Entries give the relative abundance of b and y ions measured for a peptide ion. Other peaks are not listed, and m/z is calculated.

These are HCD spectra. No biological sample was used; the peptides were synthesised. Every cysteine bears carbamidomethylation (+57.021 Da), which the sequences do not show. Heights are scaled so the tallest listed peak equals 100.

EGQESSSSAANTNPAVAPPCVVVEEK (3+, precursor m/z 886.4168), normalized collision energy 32
147.113 = 9 [y1]
187.071 = 1 [b2]
276.155 = 7 [y2]
302.171 = 1 [y5++]
315.130 = 9 [b3]
405.198 = 6 [y3]
444.173 = 4 [b4]
480.247 = 1 [y8++]
504.266 = 5 [y4]
528.773 = 27 [y9++]
531.205 = 3 [b5]
564.292 = 4 [y10++]
603.335 = 4 [y5]
697.871 = 5 [y13++]
702.403 = 1 [y6]
705.269 = 1 [b7]
754.893 = 1 [y14++]
792.301 = 1 [b8]
805.416 = 3 [y15++]
862.434 = 2 [y7]
862.438 = 2 [y16++]
863.338 = 2 [b9]
934.375 = 6 [b10]
959.487 = 12 [y8]
976.991 = 1 [y19++]
1048.418 = 3 [b11]
1056.539 = 100 [y9]
1107.539 = 1 [y22++]
1127.577 = 29 [y10]
1149.465 = 2 [b12]
1226.645 = 6 [y11]
1263.508 = 8 [b13]
1297.682 = 1 [y12]
1394.735 = 8 [y13]
1431.598 = 1 [b15]

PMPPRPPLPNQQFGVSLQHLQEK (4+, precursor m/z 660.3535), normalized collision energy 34
147.113 = 40 [y1]
229.101 = 77 [b2]
259.153 = 4 [y4++]
276.155 = 17 [y2]
327.682 = 8 [y5++]
328.182 = 5 [y8+++]
361.205 = 6 [y9+++]
380.212 = 5 [y10+++]
387.210 = 5 [b7++]
404.214 = 20 [y3]
491.769 = 25 [y8++]
492.278 = 13 [b9++]
517.298 = 34 [y4]
541.304 = 21 [y9++]
569.814 = 15 [y10++]
584.972 = 7 [y15+++]
613.329 = 3 [b11++]
643.349 = 17 [y11++]
654.357 = 57 [y5]
676.360 = 4 [b6]
677.358 = 10 [b12++]
771.754 = 16 [y20+++]
779.403 = 3 [b14++]
782.416 = 30 [y6]
804.104 = 45 [y21+++]
828.429 = 5 [y14++]
828.938 = 5 [b15++]
876.955 = 17 [y15++]
886.497 = 11 [b8]
895.500 = 38 [y7]
933.497 = 6 [y16++]
982.532 = 100 [y8]
983.549 = 52 [b9]
1030.550 = 14 [y18++]
1081.600 = 20 [y9]
1097.592 = 7 [b10]
1108.600 = 7 [y19++]
1138.621 = 76 [y10]
1157.127 = 22 [y20++]
1285.690 = 60 [y11]
1413.749 = 9 [y12]
1656.868 = 4 [b15]

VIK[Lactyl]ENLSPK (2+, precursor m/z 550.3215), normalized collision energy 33
147.113 = 5 [y1]
213.160 = 13 [b2]
244.166 = 29 [y2]
331.198 = 17 [y3]
413.276 = 6 [b3]
444.245 = 13 [y7++]
444.282 = 3 [y4]
500.787 = 16 [y8++]
542.318 = 1 [b4]
558.325 = 12 [y5]
656.361 = 2 [b5]
687.367 = 35 [y6]
769.445 = 1 [b6]
887.483 = 100 [y7]
1000.567 = 13 [y8]

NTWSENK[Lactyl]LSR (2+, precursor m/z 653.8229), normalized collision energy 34
175.119 = 43 [y1]
216.098 = 15 [b2]
262.151 = 19 [y2]
375.235 = 9 [y3]
402.177 = 4 [b3]
575.351 = 7 [y4]
689.394 = 22 [y5]
818.437 = 19 [y6]
905.469 = 100 [y7]
1091.548 = 45 [y8]

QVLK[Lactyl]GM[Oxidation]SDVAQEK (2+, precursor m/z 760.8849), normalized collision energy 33
147.113 = 40 [y1]
228.134 = 44 [b2]
276.155 = 34 [y2]
341.218 = 22 [b3]
404.214 = 25 [y3]
475.251 = 17 [y4]
559.282 = 9 [b10++]
574.320 = 100 [y5]
776.378 = 11 [y7]
980.435 = 30 [y9]
1117.556 = 23 [b10]
1180.551 = 7 [y10]
1245.614 = 9 [b11]
1293.635 = 6 [y11]

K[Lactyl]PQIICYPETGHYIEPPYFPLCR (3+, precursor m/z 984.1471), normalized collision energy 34
175.119 = 100 [y1]
298.176 = 66 [b2]
426.235 = 81 [b3]
539.319 = 37 [b4]

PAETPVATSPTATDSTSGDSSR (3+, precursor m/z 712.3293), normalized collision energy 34
169.097 = 31 [b2]
175.119 = 76 [y1]
262.151 = 9 [y2]
298.140 = 38 [b3]
349.183 = 53 [y3]
399.187 = 65 [b4]
464.210 = 9 [y4]
496.240 = 20 [b5]
521.231 = 42 [y5]
595.309 = 43 [b6]
608.263 = 64 [y6]
641.281 = 22 [y13++]
666.346 = 27 [b7]
709.311 = 47 [y7]
767.393 = 20 [b8]
796.343 = 100 [y8]
854.425 = 25 [b9]
911.370 = 69 [y9]
1012.418 = 75 [y10]
1083.455 = 41 [y11]
1281.555 = 44 [y13]
1368.587 = 9 [y14]

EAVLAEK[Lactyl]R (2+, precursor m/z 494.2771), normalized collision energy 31
175.119 = 13 [y1]
201.087 = 53 [b2]
288.161 = 4 [y4++]
300.155 = 19 [b3]
344.703 = 8 [y5++]
375.235 = 26 [y2]
394.237 = 4 [y6++]
413.239 = 2 [b4]
504.278 = 34 [y3]
575.315 = 100 [y4]
688.399 = 77 [y5]
787.467 = 20 [y6]
813.435 = 1 [b7]
858.504 = 2 [y7]

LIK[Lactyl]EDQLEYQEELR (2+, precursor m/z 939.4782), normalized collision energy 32
175.119 = 43 [y1]
227.175 = 27 [b2]
288.203 = 25 [y2]
417.246 = 24 [y3]
427.292 = 62 [b3]
540.272 = 1 [y8++]
546.288 = 21 [y4]
556.334 = 14 [b4]
602.808 = 2 [b9++]
661.815 = 1 [y10++]
671.361 = 7 [b5]
674.347 = 36 [y5]
799.420 = 6 [b6]
826.394 = 6 [y12++]
837.410 = 71 [y6]
912.504 = 8 [b7]
966.453 = 100 [y7]
1041.546 = 3 [b8]
1079.537 = 52 [y8]
1204.610 = 3 [b9]
1207.595 = 32 [y9]
1322.622 = 66 [y10]
1451.665 = 68 [y11]
1461.711 = 1 [b11]
1590.753 = 1 [b12]
1651.781 = 26 [y12]

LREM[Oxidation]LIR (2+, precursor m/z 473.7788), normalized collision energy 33
175.119 = 100 [y1]
270.192 = 7 [b2]
288.203 = 10 [y2]
399.235 = 8 [b3]
401.287 = 9 [y3]
546.270 = 9 [b4]
548.323 = 5 [y4]
659.354 = 16 [b5]
677.365 = 11 [y5]
772.439 = 12 [b6]

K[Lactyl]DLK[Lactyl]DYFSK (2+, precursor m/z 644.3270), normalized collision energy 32
147.113 = 38 [y1]
234.145 = 76 [y2]
315.179 = 1 [b4++]
316.150 = 100 [b2]
330.155 = 1 [y5++]
372.692 = 1 [b5++]
381.213 = 40 [y3]
429.234 = 67 [b3]
454.224 = 1 [b6++]
486.755 = 9 [y7++]
544.269 = 50 [y8++]
544.277 = 50 [y4]
571.274 = 1 [b8++]
629.350 = 10 [b4]
659.304 = 58 [y5]
744.377 = 15 [b5]
859.420 = 50 [y6]
907.441 = 5 [b6]
972.504 = 63 [y7]
1054.509 = 2 [b7]
1087.531 = 54 [y8]
1141.541 = 1 [b8]

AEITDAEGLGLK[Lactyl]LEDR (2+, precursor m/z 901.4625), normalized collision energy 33
175.119 = 55 [y1]
201.087 = 71 [b2]
290.146 = 21 [y2]
314.171 = 14 [b3]
415.219 = 10 [b4]
419.188 = 19 [y3]
530.246 = 10 [b5]
532.273 = 22 [y4]
601.283 = 4 [b6]
601.325 = 4 [y10++]
732.389 = 30 [y5]
787.347 = 5 [b8]
845.473 = 13 [y6]
902.494 = 98 [y7]
1015.578 = 21 [y8]
1072.600 = 100 [y9]
1201.642 = 59 [y10]
1272.679 = 45 [y11]
1387.706 = 33 [y12]
1488.754 = 41 [y13]
1601.838 = 4 [y14]

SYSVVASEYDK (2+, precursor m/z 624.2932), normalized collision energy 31
147.113 = 28 [y1]
251.103 = 99 [b2]
338.135 = 32 [b3]
437.203 = 4 [b4]
554.246 = 12 [y4]
641.278 = 28 [y5]
712.315 = 82 [y6]
811.383 = 100 [y7]
910.452 = 47 [y8]
997.484 = 82 [y9]

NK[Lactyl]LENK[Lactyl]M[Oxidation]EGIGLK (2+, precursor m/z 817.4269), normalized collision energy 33
147.113 = 32 [y1]
260.197 = 41 [y2]
315.166 = 100 [b2]
317.218 = 28 [y3]
428.250 = 27 [b3]
430.302 = 6 [y4]
482.263 = 4 [y8++]
487.324 = 15 [y5]
557.293 = 9 [b4]
616.366 = 13 [y6]
763.402 = 9 [y7]
871.452 = 3 [b6]
963.518 = 6 [y8]
1077.561 = 11 [y9]
1206.604 = 21 [y10]
1319.688 = 27 [y11]